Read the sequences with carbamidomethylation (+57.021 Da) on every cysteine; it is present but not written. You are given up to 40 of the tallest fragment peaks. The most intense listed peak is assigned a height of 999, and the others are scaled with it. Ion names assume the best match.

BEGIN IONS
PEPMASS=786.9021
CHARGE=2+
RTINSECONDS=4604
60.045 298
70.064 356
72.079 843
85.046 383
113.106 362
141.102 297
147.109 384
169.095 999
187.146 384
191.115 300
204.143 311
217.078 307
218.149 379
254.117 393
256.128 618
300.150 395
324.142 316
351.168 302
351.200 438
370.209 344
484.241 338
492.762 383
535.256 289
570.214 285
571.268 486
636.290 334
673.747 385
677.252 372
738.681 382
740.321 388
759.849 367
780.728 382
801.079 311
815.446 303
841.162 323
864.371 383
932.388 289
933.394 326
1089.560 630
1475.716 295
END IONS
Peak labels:
218.149	y2 +AK
535.256	y5 +DAM
1089.560	y11
1475.716	y15
169.095	b2 +PA
256.128	b3 +S
484.241	b5 +ID
571.268	b6 +S
492.762	y10-H2O^2+
351.200	b4-H2O
141.102	a2
60.045	Imm-S
70.064	Imm-P
72.079	Imm-V
Sequence: PASIDSPSALVDAMAK, 0.85
Chemical formula: C67H113N17O24S
Precursor mass error: +2.0 ppm
Matched intensity: 42%
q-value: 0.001
Cleavage: one end was not made by the enzyme

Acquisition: Sample: Haloferax mediterranei ATCC 33500. The study characterises the membrane proteome of the haloarchaeon Haloferax mediterranei grown anaerobically with nitrate (denitrifying conditions). Membranes were solubilised with Triton X-100 into micelles, which were enriched for denitrification enzymes by two anion-exchange chromatography steps, and the crude extract and eluates were analysed by LC-MS/MS. Sample details: strain: R-4 (ATCC 33500); material: membrane fraction (detergent micelles); genotype: wild type; treatment: anaerobic with 50 mM nitrate (denitrifying); time: 6 days anaerobic incubation; medium: 20% salt water with 0.5% yeast extract; extract: Triton X-100 solubilised membrane proteins; method: reversed-phase peptide LC, positive ESI QTOF, Auto MS/MS. Cleavage enzyme: trypsin. Fragmentation: CID.